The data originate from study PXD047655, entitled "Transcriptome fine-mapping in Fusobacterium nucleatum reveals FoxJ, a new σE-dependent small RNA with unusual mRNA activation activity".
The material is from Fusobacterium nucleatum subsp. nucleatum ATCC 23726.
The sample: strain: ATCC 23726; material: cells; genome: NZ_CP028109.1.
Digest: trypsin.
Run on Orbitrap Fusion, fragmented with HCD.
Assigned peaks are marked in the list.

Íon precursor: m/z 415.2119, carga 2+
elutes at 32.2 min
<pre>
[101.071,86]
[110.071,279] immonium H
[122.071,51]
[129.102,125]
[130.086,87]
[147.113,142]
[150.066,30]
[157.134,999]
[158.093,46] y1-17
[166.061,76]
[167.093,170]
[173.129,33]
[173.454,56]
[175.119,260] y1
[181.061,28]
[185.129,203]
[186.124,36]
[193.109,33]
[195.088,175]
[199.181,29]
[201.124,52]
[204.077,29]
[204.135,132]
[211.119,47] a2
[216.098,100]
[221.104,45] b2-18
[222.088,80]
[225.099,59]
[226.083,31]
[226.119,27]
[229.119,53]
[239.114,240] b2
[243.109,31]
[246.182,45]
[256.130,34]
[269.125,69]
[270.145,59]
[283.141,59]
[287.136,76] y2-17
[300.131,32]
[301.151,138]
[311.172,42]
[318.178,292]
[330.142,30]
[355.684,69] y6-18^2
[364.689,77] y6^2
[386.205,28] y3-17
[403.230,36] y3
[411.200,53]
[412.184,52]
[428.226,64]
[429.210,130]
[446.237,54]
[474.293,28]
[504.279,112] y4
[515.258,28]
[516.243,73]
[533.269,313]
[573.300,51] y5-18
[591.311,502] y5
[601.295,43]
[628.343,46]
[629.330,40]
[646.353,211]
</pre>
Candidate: THSTVER
Estimated confidence: very high
Not ruled out: none found
Chemical formula: C33H56N12O13
Monoisotopic mass: 828.4090 Da
Intensity explained: 28%
Bond coverage: 5 of 6
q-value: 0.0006
Species: Fusobacterium nucleatum
Precursor neutral mass: 828.409 Da
Specificity: one end was not made by the enzyme
Order not shown by the fragments: V5-E6